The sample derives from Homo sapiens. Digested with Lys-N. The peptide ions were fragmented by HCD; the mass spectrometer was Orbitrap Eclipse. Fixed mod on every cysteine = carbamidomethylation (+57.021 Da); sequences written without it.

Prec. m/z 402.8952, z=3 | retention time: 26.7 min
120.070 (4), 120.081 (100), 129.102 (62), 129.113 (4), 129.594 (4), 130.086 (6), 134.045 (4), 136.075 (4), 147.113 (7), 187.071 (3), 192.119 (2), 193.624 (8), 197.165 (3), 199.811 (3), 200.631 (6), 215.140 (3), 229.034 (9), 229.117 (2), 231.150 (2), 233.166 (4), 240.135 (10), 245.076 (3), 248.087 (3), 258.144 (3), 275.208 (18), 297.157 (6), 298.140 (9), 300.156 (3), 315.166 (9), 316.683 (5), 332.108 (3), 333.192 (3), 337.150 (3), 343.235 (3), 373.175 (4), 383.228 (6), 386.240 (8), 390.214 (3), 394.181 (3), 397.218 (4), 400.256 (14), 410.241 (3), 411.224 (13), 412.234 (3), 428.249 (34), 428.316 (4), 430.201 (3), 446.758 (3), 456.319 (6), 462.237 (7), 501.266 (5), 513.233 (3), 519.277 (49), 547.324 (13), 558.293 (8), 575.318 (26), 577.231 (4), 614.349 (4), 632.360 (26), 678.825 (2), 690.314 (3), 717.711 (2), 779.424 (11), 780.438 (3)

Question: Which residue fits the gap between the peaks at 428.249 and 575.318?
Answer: The gap is 147.069, which matches phenylalanine (F), residue mass 147.068.

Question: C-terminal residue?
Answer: K, that is, lysine.

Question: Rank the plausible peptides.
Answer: KGEIFLDEKK (very strong)

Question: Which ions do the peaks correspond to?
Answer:
* 147.113 = y1
* 275.208 = y2
* 519.277 = y4
* 632.360 = y5
* 316.683 = y5(2+)
* 779.424 = y6
* 390.214 = y6(2+)
* 446.758 = y7(2+)
* 315.166 = b3
* 428.249 = b4
* 575.318 = b5
* 129.102 = y1-H2O
* 130.086 = y1-NH3
* 129.594 = y2-NH3(2+)
* 386.240 = y3-H2O
* 193.624 = y3-H2O(2+)
* 501.266 = y4-H2O
* 614.349 = y5-H2O
* 297.157 = b3-H2O
* 298.140 = b3-NH3
* 410.241 = b4-H2O
* 411.224 = b4-NH3
* 558.293 = b5-NH3
* 400.256 = a4
* 547.324 = a5
* 397.218 = p-NH3(3+)
* 187.071 = internal GE
* 229.117 = internal LD
* 240.135 = internal EK-H2O
* 245.076 = internal DE
* 258.144 = internal EK
* 300.156 = internal GEI
* 120.081 = immonium F

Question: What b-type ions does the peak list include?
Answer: b3, b4 and b5.

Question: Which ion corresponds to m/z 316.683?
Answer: The m/z 316.683 peak is y5(2+), meaning the last 5 residues (LDEKK), charge 2+.

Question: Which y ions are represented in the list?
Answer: y1, y2, y4, y5, y6 and y7.